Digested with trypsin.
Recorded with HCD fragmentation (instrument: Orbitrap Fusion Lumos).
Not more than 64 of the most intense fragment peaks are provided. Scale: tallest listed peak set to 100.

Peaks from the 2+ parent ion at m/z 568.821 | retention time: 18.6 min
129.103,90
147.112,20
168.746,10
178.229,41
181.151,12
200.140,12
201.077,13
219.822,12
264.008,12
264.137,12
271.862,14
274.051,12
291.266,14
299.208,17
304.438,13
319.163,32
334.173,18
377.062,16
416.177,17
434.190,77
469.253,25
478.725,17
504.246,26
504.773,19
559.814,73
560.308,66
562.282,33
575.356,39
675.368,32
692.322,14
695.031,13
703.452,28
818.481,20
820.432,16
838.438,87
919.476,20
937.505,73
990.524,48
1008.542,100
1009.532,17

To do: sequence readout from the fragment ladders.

Taking the precursor at m/z 568.821 with its charge of 2+, we get a neutral mass of 1135.627 Da.

y series, C-terminal end first, starting from the mass of water plus a proton (19.018):
y1 147.112: +128.094 = K
y3 319.163: +172.051 = a gap that could be D + G
y4 434.190: +115.027 = perhaps D
y5 562.282: +128.092 = K
y6 675.368: +113.086 = L/I
y7 838.438: +163.070 = Y
y8 937.505: +99.067 = V
y9 1008.542: +71.037 = A
Subtract the last y ion from the whole peptide (MH+): 128.09 = K

b ladder, read from the N-terminal end, beginning with a proton (1.007):
b2 200.140: +199.133 = a gap that could be A + K
b3 299.208: +99.068 = V
b5 575.356: +276.148 = a gap that could be L/I + Y
b6 703.452: +128.096 = K
b7 818.481: +115.029 = perhaps D
b9 990.524: +172.043 = a gap that could be D + G
Step from the final b ion to the whole peptide (MH+ - H2O): 128.10 = K

So far the sequence reads KAVYLK<gap 115.029><gap 172.043>K, with masses in place of the unread parts. Read L as L or I.

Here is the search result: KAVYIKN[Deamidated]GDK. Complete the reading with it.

115.029 = N[Deamidated] (calculated 115.027)
172.043 = GD (calculated 172.048)
Its calculated mass is 1135.624 Da, and the precursor gives 1135.627.

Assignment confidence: 99%
Peaks accounted for: y1-H2O = 129.10, y1 = 147.11, b2 = 200.14, b3 = 299.21, y3 = 319.16, y4-H2O = 416.18, y4 = 434.19, y8^2+ = 469.25, y9^2+ = 504.77, prec-H2O^2+ = 559.81, prec-NH3^2+ = 560.31, y5 = 562.28, b5 = 575.36, y6 = 675.37, b6 = 703.45, b7 = 818.48, y7-H2O = 820.43, y7 = 838.44, y8 = 937.51, b9 = 990.52, y9 = 1008.54